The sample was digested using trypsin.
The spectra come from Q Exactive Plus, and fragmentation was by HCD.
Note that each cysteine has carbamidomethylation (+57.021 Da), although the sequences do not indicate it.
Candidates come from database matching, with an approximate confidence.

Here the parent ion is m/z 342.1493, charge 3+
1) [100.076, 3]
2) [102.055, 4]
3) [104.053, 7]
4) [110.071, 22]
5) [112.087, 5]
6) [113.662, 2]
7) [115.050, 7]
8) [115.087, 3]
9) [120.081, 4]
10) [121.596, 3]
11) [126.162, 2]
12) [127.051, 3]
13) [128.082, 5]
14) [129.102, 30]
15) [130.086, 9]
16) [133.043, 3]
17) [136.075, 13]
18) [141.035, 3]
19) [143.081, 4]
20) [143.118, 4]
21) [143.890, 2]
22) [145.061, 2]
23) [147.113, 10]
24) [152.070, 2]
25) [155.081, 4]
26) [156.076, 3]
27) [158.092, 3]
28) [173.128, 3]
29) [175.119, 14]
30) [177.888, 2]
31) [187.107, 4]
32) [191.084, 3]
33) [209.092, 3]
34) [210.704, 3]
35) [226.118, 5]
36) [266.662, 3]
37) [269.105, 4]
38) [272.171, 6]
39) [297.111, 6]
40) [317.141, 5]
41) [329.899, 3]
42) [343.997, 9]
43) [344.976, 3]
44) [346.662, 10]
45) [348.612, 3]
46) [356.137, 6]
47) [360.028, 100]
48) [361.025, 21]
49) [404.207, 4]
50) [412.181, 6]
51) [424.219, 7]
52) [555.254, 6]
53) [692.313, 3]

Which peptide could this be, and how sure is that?
GGSMHMYNK
Conf.: high, 99%

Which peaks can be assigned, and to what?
[(104.053, "imm M"), (110.071, "imm H"), (115.050, "b(2)"), (129.102, "y(1)-H2O"), (130.086, "y(1)-NH3"), (136.075, "imm Y"), (147.113, "y(1)"), (346.662, "y(5)++"), (356.137, "internal SMH"), (412.181, "y(6)++"), (424.219, "y(3)"), (555.254, "y(4)"), (692.313, "y(5)")]